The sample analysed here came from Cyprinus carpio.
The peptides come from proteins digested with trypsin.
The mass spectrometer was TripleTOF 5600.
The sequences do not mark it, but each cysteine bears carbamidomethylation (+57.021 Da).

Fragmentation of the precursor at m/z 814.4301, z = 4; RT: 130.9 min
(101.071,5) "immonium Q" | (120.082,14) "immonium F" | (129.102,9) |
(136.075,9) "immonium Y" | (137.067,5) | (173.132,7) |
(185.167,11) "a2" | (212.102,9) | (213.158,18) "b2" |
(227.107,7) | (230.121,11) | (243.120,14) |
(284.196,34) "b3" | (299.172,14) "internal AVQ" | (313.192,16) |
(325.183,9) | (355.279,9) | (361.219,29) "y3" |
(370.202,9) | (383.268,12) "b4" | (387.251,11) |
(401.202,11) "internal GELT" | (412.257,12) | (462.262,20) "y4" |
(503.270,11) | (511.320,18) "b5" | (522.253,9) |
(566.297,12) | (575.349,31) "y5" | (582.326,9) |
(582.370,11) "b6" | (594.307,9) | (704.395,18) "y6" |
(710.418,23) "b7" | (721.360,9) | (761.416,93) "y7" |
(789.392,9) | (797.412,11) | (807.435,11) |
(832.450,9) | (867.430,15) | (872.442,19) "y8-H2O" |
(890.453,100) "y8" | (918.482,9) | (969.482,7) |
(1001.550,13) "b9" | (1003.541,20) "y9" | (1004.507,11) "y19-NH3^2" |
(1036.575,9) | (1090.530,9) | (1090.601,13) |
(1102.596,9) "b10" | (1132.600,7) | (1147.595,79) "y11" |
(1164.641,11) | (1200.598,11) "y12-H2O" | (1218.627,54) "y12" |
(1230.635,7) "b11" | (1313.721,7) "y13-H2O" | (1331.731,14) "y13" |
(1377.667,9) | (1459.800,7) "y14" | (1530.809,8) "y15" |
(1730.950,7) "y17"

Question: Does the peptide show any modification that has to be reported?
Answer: No reportable modification.

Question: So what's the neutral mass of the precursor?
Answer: With 1.00728 as the proton mass, (m/z − 1.00728) × 4 = 3253.691 Da.

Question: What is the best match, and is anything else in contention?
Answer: {"LVAVQAQYQTQFFSLAQLAGSLEGELTSVR": "99%"}